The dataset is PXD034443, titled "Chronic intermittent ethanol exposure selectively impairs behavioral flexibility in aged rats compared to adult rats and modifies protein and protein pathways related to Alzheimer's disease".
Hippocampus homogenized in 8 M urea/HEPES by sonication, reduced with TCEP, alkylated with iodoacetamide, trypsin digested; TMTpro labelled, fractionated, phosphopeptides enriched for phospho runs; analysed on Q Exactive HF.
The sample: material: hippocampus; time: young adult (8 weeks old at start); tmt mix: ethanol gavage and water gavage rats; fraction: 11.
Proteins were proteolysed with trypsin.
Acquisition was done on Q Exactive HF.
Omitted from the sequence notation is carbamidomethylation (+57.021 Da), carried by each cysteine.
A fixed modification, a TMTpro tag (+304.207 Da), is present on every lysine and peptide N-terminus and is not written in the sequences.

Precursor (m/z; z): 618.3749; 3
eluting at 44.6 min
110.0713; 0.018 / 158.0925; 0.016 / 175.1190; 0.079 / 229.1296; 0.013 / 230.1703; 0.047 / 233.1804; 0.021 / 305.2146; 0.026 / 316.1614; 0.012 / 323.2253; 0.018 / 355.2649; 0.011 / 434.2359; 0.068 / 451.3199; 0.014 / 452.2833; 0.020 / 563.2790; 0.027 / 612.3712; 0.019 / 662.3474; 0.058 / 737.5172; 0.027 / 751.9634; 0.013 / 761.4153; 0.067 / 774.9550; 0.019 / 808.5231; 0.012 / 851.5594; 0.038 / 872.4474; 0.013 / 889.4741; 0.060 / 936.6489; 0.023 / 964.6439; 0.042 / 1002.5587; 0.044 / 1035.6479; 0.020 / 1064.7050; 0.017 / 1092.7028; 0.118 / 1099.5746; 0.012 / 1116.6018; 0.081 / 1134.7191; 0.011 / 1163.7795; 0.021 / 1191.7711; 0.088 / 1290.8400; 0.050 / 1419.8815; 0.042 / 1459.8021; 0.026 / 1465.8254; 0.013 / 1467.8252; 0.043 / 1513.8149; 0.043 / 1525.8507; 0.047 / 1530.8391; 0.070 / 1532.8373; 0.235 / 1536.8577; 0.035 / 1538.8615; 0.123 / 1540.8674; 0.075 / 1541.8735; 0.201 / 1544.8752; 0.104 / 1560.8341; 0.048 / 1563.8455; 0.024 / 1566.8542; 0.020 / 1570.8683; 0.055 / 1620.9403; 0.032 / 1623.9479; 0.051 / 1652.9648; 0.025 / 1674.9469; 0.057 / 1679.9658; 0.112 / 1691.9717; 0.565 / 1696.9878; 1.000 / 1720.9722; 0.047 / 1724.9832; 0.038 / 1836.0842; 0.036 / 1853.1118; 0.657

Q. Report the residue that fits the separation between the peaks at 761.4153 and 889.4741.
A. The gap equals 128.0588 and corresponds to glutamine (Q), which has a residue mass of 128.0586.

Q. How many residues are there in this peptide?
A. The peptide has 11 residues.

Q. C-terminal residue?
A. R, arginine.

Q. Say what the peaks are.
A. 175.1190 = y1 +R; 434.2359 = y4 +TSA; 563.2790 = y5 +E; 662.3474 = y6 +V; 761.4153 = y7 +V; 889.4741 = y8 +Q; 1002.5587 = y9 +L; 1116.6018 = y10 +N; 737.5172 = b1 +K; 851.5594 = b2 +N; 964.6439 = b3 +L; 1092.7028 = b4 +Q; 1191.7711 = b5 +V; 1290.8400 = b6 +V; 1419.8815 = b7 +E; 158.0925 = y1-NH3; 229.1296 = y2-NH3; 316.1614 = y3-NH3; 872.4474 = y8-NH3; 1099.5746 = y10-NH3; 751.9634 = b8-H2O(2+); 936.6489 = a3; 1064.7050 = a4; 1163.7795 = a5; 612.3712 = p-H2O(3+); 1853.1118 = p; 305.2146 = cleaved tag

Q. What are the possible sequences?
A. KNLQVVETSAR 99%

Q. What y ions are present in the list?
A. y1, y4, y5, y6, y7, y8, y9 and y10.